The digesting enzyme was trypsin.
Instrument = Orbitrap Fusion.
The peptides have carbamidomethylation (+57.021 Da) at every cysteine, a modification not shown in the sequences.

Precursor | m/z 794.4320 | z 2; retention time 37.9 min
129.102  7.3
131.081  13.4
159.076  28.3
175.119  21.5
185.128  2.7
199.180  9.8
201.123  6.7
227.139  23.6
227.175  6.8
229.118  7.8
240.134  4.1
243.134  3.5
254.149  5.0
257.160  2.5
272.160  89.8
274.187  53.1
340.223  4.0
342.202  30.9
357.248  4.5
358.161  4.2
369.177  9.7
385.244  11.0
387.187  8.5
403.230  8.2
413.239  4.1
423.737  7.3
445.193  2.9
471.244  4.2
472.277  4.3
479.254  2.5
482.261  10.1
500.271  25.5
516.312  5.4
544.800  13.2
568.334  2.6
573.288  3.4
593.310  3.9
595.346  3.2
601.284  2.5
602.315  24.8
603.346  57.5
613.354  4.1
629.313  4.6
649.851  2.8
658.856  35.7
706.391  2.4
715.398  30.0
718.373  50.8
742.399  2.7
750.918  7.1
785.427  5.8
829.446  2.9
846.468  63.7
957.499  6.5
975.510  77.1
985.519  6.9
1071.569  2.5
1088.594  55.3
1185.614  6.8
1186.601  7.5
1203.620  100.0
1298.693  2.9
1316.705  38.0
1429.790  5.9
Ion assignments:
ion	m/z
a2	131.081
b2	159.076
y1	175.119
internal AL	185.128
internal LL-CO	199.180
internal SL	201.123
internal LL	227.175
internal LD	229.118
internal LE	243.134
b3-H2O	254.149
y2-NH3	257.160
b3	272.160
y2	274.187
internal LLD	342.202
a4	357.248
internal DLE	358.161
b4	385.244
y3	403.230
internal ALLD	413.239
y7^2	423.737
internal DSLE	445.193
internal LDLE	471.244
a5	472.277
y8-H2O^2	479.254
b5-H2O	482.261
b5	500.271
y4	516.312
y9^2	544.800
y10-H2O^2	593.310
b6-H2O	595.346
y10^2	602.315
y5	603.346
b6	613.354
y11-H2O^2	649.851
y11^2	658.856
y12-H2O^2	706.391
y12^2	715.398
y6	718.373
b7	742.399
y13^2	750.918
p-H2O^2	785.427
y7-NH3	829.446
y7	846.468
y8-H2O	957.499
y8	975.510
b9	985.519
y9-NH3	1071.569
y9	1088.594
y10-NH3	1186.601
y10	1203.620
y11-H2O	1298.693
y11	1316.705
y12	1429.790
Interpretation: SALLDLEKDSLEVR
Assignment confidence: very high
Modified residues: none; Formula: C68H118N18O25; Explained intensity: 93%; Cleavages seen: 13 of 13; Stretches of unproven order: none